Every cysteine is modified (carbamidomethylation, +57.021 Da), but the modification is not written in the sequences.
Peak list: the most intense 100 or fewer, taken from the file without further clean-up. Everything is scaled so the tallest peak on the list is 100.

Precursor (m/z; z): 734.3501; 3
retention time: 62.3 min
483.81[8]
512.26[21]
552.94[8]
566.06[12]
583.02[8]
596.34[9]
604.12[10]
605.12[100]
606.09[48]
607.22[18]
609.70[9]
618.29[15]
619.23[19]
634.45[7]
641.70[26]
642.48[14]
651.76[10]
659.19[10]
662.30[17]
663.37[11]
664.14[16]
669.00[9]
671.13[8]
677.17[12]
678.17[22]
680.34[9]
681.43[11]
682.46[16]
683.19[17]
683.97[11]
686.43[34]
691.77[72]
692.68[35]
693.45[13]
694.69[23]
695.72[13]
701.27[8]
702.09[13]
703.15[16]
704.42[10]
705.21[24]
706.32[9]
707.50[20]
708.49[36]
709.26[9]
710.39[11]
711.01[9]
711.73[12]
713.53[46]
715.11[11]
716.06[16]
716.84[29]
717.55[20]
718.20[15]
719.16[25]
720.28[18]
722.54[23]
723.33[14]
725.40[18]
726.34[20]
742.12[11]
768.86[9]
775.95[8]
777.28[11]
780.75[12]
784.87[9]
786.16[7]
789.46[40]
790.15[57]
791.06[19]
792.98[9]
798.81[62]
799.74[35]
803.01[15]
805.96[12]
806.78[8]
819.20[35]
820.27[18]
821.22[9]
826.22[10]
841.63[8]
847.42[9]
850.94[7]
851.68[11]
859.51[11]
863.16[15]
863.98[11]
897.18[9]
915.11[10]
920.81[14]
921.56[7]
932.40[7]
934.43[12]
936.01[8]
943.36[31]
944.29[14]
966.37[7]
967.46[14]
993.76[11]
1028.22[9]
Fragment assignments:
b10++	583.02
y5	605.12
y5 isotope	606.09
b11++	618.29
b6	664.14
b12++	691.77
b14++	798.81
y7	819.20
y7 isotope	820.27
b15++	847.42
y14++	850.94
y15++	915.11
b17++	932.40
y16++	943.36
y8	966.37
Shortlist:
1. DTVGQYESHM[Oxidation]AFTLPGLYR (99%)
Elemental formula: C98H145N25O31S
Theoretical neutral mass: 2200.0259 Da
Precursor mass error: +1.2 ppm
Share of listed intensity explained: 25%
Cleavages seen: 10 of 18

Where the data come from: Untargeted LC-MS runs of samples labelled Opuntia (prickly pear cactus), in two groups coded E and EndoR that were acquired on different occasions. Proteolysis: trypsin. Fragmented by CID. Fragment m/z values are accurate only to about 0.5.